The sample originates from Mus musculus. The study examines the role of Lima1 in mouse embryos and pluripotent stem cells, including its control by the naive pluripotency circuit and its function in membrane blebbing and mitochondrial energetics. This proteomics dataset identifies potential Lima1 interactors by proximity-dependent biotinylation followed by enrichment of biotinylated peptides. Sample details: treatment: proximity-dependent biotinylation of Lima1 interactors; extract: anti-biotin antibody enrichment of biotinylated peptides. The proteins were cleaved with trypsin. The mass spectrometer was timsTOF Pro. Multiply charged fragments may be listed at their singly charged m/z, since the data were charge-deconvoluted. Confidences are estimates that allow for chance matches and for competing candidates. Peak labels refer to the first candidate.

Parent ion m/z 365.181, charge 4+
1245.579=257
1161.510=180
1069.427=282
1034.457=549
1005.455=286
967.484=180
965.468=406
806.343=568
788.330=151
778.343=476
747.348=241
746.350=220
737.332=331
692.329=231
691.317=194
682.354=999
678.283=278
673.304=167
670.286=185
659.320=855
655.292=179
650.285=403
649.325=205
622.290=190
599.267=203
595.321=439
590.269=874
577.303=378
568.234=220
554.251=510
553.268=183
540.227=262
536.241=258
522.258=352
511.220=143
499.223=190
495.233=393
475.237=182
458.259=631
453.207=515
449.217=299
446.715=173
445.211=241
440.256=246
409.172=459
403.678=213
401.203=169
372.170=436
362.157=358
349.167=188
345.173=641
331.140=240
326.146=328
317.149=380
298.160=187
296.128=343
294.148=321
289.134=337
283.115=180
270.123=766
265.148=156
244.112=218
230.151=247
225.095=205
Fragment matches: 230.151 -> y(2)-CH4SO | 294.148 -> y(2) | 409.172 -> y(3) | 458.259 -> y(4)-CH4SO | 522.258 -> y(4) | 595.321 -> y(5)-CH4SO | 659.320 -> y(5) | 682.354 -> y(6)-CH4SO | 746.350 -> y(6)
Assignment: LQWFHSHLDM[+15.9949]K [90%]
Chemical formula: C67H96N18O17S
Share of listed intensity explained: 21%
From protein: Translation machinery-associated protein 16 (Tma16, Q9CR02)
Observed mass: 1456.695 Da
Stretches of unproven order: L1-H5, M10-K11